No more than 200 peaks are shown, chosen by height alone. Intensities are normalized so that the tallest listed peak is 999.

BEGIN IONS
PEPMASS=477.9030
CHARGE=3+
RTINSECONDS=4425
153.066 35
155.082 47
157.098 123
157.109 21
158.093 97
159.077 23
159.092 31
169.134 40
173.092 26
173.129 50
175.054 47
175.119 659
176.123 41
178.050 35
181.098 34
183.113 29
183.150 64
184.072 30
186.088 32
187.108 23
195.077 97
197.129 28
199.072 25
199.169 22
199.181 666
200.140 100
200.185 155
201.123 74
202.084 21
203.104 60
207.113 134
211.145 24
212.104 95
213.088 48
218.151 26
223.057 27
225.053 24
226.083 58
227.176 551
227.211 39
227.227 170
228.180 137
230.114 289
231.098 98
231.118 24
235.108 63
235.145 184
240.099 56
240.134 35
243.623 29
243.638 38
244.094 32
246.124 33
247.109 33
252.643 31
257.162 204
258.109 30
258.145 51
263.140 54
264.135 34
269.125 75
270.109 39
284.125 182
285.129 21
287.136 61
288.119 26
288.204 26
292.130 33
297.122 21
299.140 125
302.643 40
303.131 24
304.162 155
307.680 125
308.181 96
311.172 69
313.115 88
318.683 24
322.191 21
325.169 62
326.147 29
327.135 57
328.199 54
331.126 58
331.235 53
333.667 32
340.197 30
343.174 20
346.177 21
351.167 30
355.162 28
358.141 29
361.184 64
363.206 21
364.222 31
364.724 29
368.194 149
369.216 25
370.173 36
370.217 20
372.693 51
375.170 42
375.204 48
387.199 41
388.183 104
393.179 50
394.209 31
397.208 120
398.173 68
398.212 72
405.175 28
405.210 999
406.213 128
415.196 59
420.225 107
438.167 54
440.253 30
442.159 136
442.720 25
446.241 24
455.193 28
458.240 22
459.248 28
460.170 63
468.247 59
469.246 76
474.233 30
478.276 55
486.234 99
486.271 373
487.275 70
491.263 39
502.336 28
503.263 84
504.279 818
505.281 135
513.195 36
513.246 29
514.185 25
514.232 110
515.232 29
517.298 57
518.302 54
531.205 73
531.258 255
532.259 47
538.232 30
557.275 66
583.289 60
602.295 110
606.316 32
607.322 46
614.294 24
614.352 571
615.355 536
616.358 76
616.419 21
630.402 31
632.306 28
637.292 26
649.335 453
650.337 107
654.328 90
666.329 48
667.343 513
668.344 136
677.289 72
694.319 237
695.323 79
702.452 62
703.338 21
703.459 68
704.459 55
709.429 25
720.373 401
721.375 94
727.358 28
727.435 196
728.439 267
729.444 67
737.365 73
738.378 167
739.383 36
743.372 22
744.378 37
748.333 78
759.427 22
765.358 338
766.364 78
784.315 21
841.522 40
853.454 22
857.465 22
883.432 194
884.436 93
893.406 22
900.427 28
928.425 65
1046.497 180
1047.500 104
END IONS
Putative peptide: no reliable match
Precursor neutral mass: 1430.687 Da

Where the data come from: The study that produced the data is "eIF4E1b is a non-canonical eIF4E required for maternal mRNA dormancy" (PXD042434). Derived from Danio rerio. The sample was digested using trypsin. The method of fragmentation was HCD.